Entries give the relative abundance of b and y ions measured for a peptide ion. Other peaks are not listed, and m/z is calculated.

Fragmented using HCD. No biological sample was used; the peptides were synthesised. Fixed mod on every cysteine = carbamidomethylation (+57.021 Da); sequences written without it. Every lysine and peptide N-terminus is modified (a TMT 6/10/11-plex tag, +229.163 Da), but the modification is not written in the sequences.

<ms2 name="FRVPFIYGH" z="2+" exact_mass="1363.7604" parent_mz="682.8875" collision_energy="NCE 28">
<productMz>156.077 213.098 376.162 489.246 495.310 533.340 576.842 605.353 632.408 733.367 989.613 1152.677 1209.698</productMz>
<int>100 37 25 8 9 6 21 25 7 10 38 37 86</int>
<ion>"y1" "y2" "y3" "y4" "b6^2" "b2" "b7^2" "b8^2" "b3" "y6" "b6" "b7" "b8"</ion>
</ms2>

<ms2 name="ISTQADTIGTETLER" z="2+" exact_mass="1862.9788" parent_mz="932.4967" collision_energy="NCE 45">
<productMz>175.119 304.162 343.254 417.246 430.286 518.293 531.334 603.304 647.336 659.393 730.430 748.384 761.373 805.405 845.457 918.489 946.504 1019.537 1059.588 1116.610 1134.564 1205.601</productMz>
<int>100 11 67 11 41 23 23 1 4 29 13 2 2 7 43 9 16 15 2 2 1 1</int>
<ion>"y1" "y2" "b1" "y3" "b2" "y4" "b3" "y11^2" "y5" "b4" "b5" "y6" "y14^2" "y7" "b6" "y8" "b7" "y9" "b8" "b9" "y10" "y11"</ion>
</ms2>

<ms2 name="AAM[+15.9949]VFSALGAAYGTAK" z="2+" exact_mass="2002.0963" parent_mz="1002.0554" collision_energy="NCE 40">
<productMz>301.207 372.244 376.276 447.313 484.274 519.280 548.361 605.382 618.348 765.417 768.445 839.482 852.449 910.520 923.486 967.541 1036.570 1080.625 1093.591 1151.662 1238.694 1385.763</productMz>
<int>78 100 69 46 2 36 21 45 12 7 27 18 6 8 6 18 2 9 2 6 5 3</int>
<ion>"b1" "b2" "y1" "y2" "y8^2" "b3" "y3" "y4" "b4" "b5" "y5" "y6" "b6" "y7" "b7" "y8" "b8" "y9" "b9" "y10" "y11" "y12"</ion>
</ms2>

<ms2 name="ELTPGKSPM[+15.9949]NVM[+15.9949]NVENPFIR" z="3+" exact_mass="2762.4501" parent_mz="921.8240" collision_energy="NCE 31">
<productMz>175.119 359.213 472.297 532.324 542.842 573.345 586.358 646.367 708.402 765.424 775.410 814.958 874.478 988.521 1059.552 1096.064 1116.574 1135.556</productMz>
<int>60 60 60 40 40 100 100 60 20 40 40 60 20 20 40 40 20 20</int>
<ion>"y1" "b1" "b2" "y4" "b6^2" "b3" "b7^2" "y5" "b9^2" "b10^2" "y6" "b11^2" "y7" "y8" "b15^2" "y17^2" "b16^2" "y9"</ion>
</ms2>

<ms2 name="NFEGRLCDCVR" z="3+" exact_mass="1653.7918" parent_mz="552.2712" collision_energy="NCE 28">
<productMz>175.119 274.187 344.213 355.141 417.227 434.218 473.769 491.282 518.245 549.245 553.784 582.766 611.298 620.324 656.300 691.313 709.276 740.847 822.360</productMz>
<int>56 7 22 3 17 62 3 27 88 19 9 4 100 53 13 40 38 17 29</int>
<ion>"y1" "y2" "b1" "y5^2" "b5^2" "y3" "b6^2" "b2" "y8^2" "y4" "b7^2" "y9^2" "b8^2" "b3" "y10^2" "b9^2" "y5" "b10^2" "y6"</ion>
</ms2>

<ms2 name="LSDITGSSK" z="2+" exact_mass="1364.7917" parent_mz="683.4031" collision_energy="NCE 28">
<productMz>343.254 376.276 430.286 463.308 545.313 550.340 607.361 658.397 708.409 759.445 816.466 821.493 903.498 936.520 990.531 1023.552</productMz>
<int>42 14 13 10 100 6 26 26 39 15 5 61 4 8 3 30</int>
<ion>"b1" "y1" "b2" "y2" "b3" "y3" "y4" "b4" "y5" "b5" "b6" "y6" "b7" "y7" "b8" "y8"</ion>
</ms2>